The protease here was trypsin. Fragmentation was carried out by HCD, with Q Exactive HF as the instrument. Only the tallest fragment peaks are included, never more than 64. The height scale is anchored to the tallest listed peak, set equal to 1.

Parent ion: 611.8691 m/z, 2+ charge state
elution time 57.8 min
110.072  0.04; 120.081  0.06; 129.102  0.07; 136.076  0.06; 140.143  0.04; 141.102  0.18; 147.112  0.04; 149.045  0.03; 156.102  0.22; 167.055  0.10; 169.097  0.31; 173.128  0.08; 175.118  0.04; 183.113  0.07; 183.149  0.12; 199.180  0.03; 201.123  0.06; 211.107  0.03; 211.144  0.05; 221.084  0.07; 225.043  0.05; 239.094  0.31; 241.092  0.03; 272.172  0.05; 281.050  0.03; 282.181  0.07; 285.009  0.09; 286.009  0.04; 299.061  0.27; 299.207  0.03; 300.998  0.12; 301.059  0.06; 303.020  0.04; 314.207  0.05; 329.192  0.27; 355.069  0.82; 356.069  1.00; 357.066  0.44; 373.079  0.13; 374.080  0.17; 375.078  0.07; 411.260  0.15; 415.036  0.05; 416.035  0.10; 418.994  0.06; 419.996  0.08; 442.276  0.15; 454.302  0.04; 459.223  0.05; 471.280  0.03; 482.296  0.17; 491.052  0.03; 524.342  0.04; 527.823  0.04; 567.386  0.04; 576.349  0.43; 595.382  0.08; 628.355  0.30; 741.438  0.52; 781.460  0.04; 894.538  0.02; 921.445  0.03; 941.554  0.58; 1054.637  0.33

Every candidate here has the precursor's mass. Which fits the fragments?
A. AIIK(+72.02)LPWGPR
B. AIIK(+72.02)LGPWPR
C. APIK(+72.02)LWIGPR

C
The counts of b and y ions that match are 5 for A, 3 for B and 17 for C.

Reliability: highly likely, 90%
Interpreted peaks: 141.102 is a2, 169.097 is b2, 175.118 is y1, 272.172 is y2, 282.181 is b3, 329.192 is y3, 411.260 is int PIK(+72.02), 442.276 is y4, 454.302 is a4, 471.280 is y7²⁺, 482.296 is b4, 524.342 is int PIK(+72.02)L, 527.823 is y8²⁺, 567.386 is a5, 576.349 is y9²⁺, 595.382 is b5, 628.355 is y5, 741.438 is y6, 781.460 is b6, 894.538 is b7, 941.554 is y7, 1054.637 is y8